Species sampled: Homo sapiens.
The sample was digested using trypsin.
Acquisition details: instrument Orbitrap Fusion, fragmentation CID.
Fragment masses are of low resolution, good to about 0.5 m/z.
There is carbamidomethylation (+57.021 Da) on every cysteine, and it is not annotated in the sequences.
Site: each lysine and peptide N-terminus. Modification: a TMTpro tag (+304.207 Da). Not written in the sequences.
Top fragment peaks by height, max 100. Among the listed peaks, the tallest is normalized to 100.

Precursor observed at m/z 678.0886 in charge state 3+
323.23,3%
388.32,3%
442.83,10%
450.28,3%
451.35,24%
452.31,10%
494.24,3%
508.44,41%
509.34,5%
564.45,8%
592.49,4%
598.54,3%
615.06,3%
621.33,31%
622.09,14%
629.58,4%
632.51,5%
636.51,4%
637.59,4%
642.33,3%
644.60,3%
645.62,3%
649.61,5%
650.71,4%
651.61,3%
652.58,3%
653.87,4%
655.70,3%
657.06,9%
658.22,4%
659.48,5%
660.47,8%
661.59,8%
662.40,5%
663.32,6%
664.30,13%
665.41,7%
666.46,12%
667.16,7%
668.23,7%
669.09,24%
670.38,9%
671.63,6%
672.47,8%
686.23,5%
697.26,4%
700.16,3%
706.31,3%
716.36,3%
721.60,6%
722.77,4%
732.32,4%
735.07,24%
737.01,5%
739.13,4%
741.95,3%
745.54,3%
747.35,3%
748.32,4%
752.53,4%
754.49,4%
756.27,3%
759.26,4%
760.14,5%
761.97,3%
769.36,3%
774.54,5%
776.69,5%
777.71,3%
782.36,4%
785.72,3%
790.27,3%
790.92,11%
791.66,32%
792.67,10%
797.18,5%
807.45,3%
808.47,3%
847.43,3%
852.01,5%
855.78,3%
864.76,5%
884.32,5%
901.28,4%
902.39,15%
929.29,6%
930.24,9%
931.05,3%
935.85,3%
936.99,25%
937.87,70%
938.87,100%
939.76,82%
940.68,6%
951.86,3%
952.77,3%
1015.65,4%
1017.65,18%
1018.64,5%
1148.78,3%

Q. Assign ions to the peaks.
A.
y(1)	451.35
y(2)	564.45
y(6)	1017.65
y(7)	1148.78
y(8)^2+	790.92
b(2)^2+	442.83
b(3)	1015.65
b(3)^2+	508.44
b(5)^2+	621.33
b(7)^2+	735.07
b(6)-H2O^2+	669.09
b(8)^2+ or y(4)	791.66
y(6) isotope	1018.64

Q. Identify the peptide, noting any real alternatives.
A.
1. FKMPEINIK (95%)

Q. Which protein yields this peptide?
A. Neuroblast differentiation-associated protein AHNAK (AHNAK, Q09666), residues 4837 to 4845.

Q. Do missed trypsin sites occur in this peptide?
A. Yes: after K2 (1 in all).

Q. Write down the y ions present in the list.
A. y1, y2, y6, y7 and y8.

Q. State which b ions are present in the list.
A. b2, b3, b5 and b7.